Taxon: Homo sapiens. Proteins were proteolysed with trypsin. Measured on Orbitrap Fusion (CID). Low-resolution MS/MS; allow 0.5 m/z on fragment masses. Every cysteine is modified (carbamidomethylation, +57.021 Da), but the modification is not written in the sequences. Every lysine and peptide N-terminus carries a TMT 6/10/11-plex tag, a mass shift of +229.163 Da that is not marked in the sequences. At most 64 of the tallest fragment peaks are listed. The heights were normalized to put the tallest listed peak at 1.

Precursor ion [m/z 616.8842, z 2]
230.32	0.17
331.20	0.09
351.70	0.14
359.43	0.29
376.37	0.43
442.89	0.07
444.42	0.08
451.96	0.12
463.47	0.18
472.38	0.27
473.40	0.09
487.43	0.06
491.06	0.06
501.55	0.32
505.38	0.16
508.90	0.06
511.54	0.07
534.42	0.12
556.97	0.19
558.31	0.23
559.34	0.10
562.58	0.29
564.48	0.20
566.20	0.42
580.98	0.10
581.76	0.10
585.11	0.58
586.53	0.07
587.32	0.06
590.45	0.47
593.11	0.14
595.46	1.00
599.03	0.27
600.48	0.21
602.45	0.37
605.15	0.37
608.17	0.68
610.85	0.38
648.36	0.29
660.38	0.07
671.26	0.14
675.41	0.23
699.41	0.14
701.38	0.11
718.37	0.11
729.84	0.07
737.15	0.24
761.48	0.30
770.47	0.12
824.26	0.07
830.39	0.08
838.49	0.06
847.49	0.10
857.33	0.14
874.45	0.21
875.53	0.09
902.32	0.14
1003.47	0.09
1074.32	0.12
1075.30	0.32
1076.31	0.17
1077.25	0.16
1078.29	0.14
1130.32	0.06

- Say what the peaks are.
  y1 +K = 376.37, y2 +S = 463.47, y3 +A = 534.42, y4 +N = 648.36, y5 +I = 761.48, y6 +I = 874.45, b2 +EI = 472.38, b4 +IN = 699.41, b5 +A = 770.47, a1 = 331.20, a2 = 444.42, b1 or y1-NH3 = 359.43, prec-H2O²⁺ = 608.17, b2 13C = 473.40, y6 13C = 875.53

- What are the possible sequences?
    EIINASK 99%

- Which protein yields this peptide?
  DNA-directed RNA polymerase III subunit RPC1 (POLR3A, O14802), residues 1072 to 1078.